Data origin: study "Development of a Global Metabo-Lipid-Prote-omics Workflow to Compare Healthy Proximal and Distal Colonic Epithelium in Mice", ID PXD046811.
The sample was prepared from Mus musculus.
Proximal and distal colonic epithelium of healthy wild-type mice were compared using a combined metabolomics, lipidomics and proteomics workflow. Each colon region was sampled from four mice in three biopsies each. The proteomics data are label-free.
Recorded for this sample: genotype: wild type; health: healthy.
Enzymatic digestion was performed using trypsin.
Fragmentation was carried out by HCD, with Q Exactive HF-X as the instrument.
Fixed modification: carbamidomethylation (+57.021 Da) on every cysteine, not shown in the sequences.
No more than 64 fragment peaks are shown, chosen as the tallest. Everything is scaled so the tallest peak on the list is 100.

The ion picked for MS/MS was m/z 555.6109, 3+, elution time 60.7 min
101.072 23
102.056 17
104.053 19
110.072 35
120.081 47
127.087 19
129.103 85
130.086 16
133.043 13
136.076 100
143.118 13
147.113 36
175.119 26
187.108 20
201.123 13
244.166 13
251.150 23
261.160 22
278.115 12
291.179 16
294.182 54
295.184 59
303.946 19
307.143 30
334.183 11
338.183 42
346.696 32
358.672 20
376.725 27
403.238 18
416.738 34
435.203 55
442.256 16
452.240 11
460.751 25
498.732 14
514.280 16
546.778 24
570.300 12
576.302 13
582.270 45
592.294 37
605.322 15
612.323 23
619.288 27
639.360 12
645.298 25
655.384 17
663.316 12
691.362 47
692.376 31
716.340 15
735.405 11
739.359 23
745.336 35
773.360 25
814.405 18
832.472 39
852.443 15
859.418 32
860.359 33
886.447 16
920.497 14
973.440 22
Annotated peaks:
mz,ion
147.113,y1 +K
307.143,y2 +C
435.203,y4 +GA
582.270,y5 +F
745.336,y6 +Y
860.359,y7 +D
973.440,y8 +L
692.376,b6
346.696,b6++
403.238,b7++ +L
920.497,b8 +D
460.751,b8++
129.103,y1-H2O
130.086,y1-NH3
663.316,y11-NH3++
338.183,b6-NH3++
452.240,b8-NH3++
295.184,a3
101.072,imm. Q
110.072,imm. H
120.081,imm. F
133.043,imm. C(cam)
136.076,imm. Y
Sequence: KGHQLQLDYFGACK
How sure: near certain
Mass error: -1.9 ppm
Explained intensity: 48%
Protein's organism: Mus musculus
Precursor neutral mass: 1663.811 Da
Residues whose order the peaks leave open: K1-Q6, G11-A12
Likely interfering peptide: VGERQPLLGPPESMR (3+), giving y1 175.119, b5 570.300, y5 619.288, y6 716.340, y7 773.360, y8 886.447